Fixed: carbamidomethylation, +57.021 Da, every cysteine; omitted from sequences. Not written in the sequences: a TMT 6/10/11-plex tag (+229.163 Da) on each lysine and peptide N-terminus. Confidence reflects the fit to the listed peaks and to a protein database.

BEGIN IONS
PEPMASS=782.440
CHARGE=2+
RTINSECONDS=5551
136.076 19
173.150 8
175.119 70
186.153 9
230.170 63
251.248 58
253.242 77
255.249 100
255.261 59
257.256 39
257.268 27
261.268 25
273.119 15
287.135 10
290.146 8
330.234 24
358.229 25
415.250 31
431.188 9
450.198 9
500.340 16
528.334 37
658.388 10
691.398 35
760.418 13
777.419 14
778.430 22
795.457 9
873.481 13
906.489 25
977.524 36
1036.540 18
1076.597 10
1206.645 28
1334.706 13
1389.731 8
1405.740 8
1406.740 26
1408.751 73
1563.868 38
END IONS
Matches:
1) QGIYSQAVVVDR (prob. 0.99)
Modified residues: only the fixed ones; Elemental formula: C66[13C]4H115N18[15N]O21; Share of listed intensity explained: 51%; Bonds covered: 10 of 11; Protein's organism: Cyprinodon variegatus; Observed mass: 1562.865 Da; Residues the ladder does not order: none
Peak labels: 175.119 (y1) | 290.146 (y2) | 658.388 (y6) | 873.481 (y8) | 1036.540 (y9) | 1206.645 (y11) | 358.229 (b1) | 415.250 (b2) | 528.334 (b3) | 691.398 (b4) | 778.430 (b5) | 906.489 (b6) | 977.524 (b7) | 1076.597 (b8) | 273.119 (y2-17) | 760.418 (b5-18) | 330.234 (a1) | 500.340 (a3) | 1563.868 (parent) | 287.135 (int SQA) | 450.198 (int YSQA) | 136.076 (imm(Y)) | 230.170 (whole tag)

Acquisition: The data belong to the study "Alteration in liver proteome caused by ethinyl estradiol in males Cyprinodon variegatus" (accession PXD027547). Taxon: Cyprinodon variegatus. Recorded for this sample: run type: fraction series; material: liver; sex: male; TMT mix: 5 ethinyl estradiol 100 ng/L pools and 5 solvent control (DMSO) pools; time: 7 days exposure. Proteins were subjected to digestion with trypsin. These spectra were measured on LTQ Orbitrap Elite.